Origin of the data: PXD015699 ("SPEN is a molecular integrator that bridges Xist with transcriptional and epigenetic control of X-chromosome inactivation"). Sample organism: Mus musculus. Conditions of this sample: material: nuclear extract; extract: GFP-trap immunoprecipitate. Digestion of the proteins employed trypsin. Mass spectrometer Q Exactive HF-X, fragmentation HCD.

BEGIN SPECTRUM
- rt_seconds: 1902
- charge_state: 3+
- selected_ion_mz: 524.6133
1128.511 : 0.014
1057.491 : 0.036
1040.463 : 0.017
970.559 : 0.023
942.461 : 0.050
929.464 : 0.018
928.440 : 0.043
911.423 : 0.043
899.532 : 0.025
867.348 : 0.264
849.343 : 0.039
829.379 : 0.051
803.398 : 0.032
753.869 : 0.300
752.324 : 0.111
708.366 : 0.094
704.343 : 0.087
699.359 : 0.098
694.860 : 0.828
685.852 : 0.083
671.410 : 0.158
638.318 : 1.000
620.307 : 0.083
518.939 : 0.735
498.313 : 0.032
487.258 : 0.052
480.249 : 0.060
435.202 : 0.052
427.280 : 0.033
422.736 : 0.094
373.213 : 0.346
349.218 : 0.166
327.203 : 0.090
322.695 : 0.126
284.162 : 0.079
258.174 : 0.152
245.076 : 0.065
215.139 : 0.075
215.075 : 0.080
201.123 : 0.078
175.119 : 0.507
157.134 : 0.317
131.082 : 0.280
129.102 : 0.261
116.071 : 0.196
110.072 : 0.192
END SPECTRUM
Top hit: QSNLREAEEALRR 0.99
Modifications: none | Calculated monoisotopic mass: 1570.8176 Da | Share of listed intensity explained: 26% | Bonds covered: 5 of 12 | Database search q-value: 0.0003 | Protein match: Transcription initiation factor TFIID subunit 5 (Taf5, Q8C092) | Taxon: Mus musculus | Observed mass: 1570.818 Da
Fragment matches: {"y1": 175.119, "y4++": 258.174, "y5++": 322.695, "y7++": 422.736, "y3-NH3": 427.280, "y8++": 487.258, "y4-NH3": 498.313, "parent-NH3+++": 518.939, "b12++": 699.359, "b8-NH3": 911.423, "b8": 928.440, "b9-NH3": 1040.463, "b9": 1057.491}